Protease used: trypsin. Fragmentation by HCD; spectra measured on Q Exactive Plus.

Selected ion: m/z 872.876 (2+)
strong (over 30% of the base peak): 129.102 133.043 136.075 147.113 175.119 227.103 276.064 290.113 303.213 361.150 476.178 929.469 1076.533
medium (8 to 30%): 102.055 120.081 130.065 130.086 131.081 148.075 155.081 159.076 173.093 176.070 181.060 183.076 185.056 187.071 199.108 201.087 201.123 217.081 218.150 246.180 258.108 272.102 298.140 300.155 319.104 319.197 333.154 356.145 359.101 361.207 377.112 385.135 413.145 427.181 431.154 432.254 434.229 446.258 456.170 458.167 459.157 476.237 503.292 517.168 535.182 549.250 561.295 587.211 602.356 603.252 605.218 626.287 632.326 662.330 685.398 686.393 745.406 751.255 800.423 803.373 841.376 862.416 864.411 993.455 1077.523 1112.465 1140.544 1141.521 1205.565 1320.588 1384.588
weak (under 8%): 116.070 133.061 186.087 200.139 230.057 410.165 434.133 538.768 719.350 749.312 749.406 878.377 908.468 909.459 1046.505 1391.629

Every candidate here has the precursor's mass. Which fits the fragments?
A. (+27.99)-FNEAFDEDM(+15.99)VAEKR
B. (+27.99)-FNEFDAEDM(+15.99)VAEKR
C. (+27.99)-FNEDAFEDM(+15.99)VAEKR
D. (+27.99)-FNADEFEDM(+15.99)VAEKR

It's D: (+27.99)-FNADEFEDM(+15.99)VAEKR.

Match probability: 90%
What each peak is:
102.06 → Imm-E
120.08 → Imm-F
148.08 → a1
175.12 → y1
176.07 → b1
272.10 → b2-H2O
290.11 → b2
300.16 → internal VAE
303.21 → y2
333.15 → a3
361.15 → b3
432.25 → y3
458.17 → b4-H2O
459.16 → b4-NH3
476.18 → b4
503.29 → y4
587.21 → b5-H2O
602.36 → y5
605.22 → b5
626.29 → y10-H2O++
685.40 → y6-CH4SO
749.41 → y6
800.42 → y7-CH4SO
864.41 → y7
929.47 → y8-CH4SO
993.46 → y8
1076.53 → y9-CH4SO
1140.54 → y9
1384.59 → y11